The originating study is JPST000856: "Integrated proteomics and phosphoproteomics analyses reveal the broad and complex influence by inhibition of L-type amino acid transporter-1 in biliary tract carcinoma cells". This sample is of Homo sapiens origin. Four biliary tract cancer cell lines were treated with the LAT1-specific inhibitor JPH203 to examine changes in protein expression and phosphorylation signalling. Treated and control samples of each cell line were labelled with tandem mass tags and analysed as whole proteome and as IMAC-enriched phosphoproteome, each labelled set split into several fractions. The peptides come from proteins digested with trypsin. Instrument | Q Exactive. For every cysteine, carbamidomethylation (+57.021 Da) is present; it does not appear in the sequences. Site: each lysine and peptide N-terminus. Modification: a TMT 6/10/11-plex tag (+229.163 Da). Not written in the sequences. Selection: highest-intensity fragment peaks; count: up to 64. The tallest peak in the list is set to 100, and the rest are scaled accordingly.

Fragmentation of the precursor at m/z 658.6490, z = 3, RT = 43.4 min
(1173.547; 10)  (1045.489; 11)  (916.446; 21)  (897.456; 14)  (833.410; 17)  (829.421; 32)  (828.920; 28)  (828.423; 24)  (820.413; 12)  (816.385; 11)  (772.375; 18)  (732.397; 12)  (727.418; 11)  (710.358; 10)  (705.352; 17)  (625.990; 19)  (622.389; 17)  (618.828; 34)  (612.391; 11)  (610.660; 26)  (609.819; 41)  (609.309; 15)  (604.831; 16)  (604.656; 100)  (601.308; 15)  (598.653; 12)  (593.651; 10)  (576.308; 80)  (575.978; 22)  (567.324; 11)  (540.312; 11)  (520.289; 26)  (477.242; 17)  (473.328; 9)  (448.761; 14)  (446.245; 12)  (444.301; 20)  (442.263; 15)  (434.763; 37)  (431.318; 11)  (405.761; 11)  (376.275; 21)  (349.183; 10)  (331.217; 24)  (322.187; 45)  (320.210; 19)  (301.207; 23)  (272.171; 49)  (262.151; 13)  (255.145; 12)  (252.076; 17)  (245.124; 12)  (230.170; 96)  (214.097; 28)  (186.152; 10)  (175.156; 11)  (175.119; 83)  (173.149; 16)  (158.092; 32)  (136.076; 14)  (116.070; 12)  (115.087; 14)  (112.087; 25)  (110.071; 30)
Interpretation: ALS(ph)RQEM(ox)QEVQSSR
How sure: confident
Alternative assignments: none found
Mods: phosphorylation on S3 and oxidation on M7
Molecular formula: C73[13C]4H134N24[15N]O31PS
Matched intensity: 36%
Marked peaks: 112.087 -> imm. R-NH3, 158.092 -> y1-NH3, 175.119 -> y1, 230.170 -> tag ion, 245.124 -> y2-NH3, 262.151 -> y2, 301.207 -> b1, 320.210 -> b4-H3PO4++, 349.183 -> y3, 448.761 -> b6-H3PO4++, 477.242 -> y4, 576.308 -> y5, 625.990 -> precursor-H3PO4+++, 705.352 -> y6, 816.385 -> y7-NH3, 833.410 -> y7, 916.446 -> y8-CH4SO, 1045.489 -> y9-CH4SO, 1173.547 -> y10-CH4SO